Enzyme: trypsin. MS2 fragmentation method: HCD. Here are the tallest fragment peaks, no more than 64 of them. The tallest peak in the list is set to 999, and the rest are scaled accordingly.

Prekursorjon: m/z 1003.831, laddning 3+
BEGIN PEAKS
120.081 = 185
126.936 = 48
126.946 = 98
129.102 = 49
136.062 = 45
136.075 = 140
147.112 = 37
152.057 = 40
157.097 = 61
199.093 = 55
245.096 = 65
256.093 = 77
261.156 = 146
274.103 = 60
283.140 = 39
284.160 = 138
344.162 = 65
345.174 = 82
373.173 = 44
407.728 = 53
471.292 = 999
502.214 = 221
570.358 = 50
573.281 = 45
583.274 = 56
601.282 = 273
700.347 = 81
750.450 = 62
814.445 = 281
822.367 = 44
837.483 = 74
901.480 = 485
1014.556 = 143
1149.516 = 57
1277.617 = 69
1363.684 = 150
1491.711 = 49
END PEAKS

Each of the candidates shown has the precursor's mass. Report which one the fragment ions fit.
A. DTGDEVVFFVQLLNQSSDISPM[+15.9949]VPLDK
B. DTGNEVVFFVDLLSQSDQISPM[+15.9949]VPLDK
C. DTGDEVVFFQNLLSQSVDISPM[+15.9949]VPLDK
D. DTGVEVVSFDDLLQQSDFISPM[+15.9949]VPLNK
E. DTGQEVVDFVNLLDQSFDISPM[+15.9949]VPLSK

Option D. b and y ions matched in the spectrum: 2 for A, 2 for B, 2 for C, 14 for D and 2 for E.

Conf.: 99%
Fragment assignments:
147.11  y(1)
261.16  y(2)
471.29  y(4)
570.36  y(5)
814.45  y(7)
407.73  y(7)++
901.48  y(8)
1014.56  y(9)
1363.68  y(12)
274.10  b(3)
373.17  b(4)
502.21  b(5)
601.28  b(6)
700.35  b(7)
129.10  y(1)-H2O
750.45  y(7)-CH4SO
837.48  y(8)-CH4SO
256.09  b(3)-H2O
583.27  b(6)-H2O
345.17  a(4)
157.10  int. GV
245.10  int. PM[+15.9949]
344.16  int. PM[+15.9949]V
120.08  immonium F